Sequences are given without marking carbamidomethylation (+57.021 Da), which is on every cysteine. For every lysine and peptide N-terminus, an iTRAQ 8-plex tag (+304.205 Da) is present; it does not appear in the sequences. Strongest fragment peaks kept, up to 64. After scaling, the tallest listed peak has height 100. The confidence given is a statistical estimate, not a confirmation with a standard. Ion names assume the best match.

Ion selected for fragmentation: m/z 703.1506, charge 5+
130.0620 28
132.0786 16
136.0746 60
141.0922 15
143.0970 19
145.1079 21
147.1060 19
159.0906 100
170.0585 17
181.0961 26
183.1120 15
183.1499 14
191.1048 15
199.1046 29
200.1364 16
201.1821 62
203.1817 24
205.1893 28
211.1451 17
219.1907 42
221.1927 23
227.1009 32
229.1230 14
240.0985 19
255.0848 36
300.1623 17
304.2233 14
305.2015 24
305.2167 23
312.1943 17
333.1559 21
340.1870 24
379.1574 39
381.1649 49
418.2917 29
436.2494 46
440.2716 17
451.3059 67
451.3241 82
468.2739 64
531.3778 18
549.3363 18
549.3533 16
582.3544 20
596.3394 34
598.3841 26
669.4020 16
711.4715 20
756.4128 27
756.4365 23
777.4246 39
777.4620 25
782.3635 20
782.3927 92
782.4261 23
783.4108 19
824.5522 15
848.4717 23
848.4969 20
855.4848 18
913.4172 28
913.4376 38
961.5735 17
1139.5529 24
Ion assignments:
451.3241,y1 +K
582.3544,y2 +M
669.4020,y3 +S
756.4128,y4 +S
855.4848,y5 +V
468.2739,b1 +Y
596.3394,b2 +Q
782.3927,b4 +AD
913.4376,b5 +M
1139.5529,b7 +PE
333.1559,internal GQF
136.0746,immonium Y
159.0906,immonium W
Rank 1: YQADMPEWESEGGIGQFLWQVSSMK - 0.90
Calculated monoisotopic mass: 3510.7049 Da | Backbone bonds with an ion: 10 of 24 | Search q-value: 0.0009 | Neutral mass: 3510.717 Da | Order taken from the database: A3-D4, P6-E7, W8-Q20

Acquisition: Material from Arachis hypogaea was analysed. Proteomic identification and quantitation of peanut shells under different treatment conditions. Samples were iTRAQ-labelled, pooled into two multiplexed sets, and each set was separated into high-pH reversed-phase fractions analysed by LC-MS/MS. Recorded for this sample: run type: fraction series; material: shell; extract: high-pH reversed-phase peptide fraction; itraq channels: mixed treatment conditions. Digested with trypsin. What were the spectra measured on? TripleTOF 5600.